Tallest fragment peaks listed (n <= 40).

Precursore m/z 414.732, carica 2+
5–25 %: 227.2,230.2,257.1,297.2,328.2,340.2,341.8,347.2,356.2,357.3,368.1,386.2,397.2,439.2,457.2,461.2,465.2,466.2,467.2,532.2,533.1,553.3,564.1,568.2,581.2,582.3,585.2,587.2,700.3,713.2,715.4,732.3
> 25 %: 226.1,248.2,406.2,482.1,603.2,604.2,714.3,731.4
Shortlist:
1) PQAANVTK | very high, 99%
PTMs: none; Chemical formula: C35H61N11O12; Calculated mass: 827.4501 Da; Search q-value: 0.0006; Peptide ends: one end was not made by the enzyme; Order not shown by the fragments: T7-K8
Identified fragments: 226.1 -> b2, 248.2 -> y2, 297.2 -> b3, 340.2 -> a4, 347.2 -> y3, 368.1 -> b4, 461.2 -> y4, 465.2 -> b5-17, 466.2 -> b5-17 13C, 482.1 -> b5, 532.2 -> y5, 533.1 -> y5 13C, 553.3 -> a6, 564.1 -> b6-17, 581.2 -> b6, 582.3 -> b6 13C, 585.2 -> y6-18, 603.2 -> y6, 604.2 -> y6 13C, 714.3 -> y7-17, 715.4 -> y7-17 13C, 731.4 -> y7, 732.3 -> y7 13C

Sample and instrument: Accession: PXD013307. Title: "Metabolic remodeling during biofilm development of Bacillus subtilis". The sample derives from Bacillus subtilis subsp. subtilis NCIB 3610 = ATCC 6051 = DSM 10. Protease used: trypsin. Method used for fragmentation: HCD. Fragment masses are of low resolution, good to about 0.5 m/z.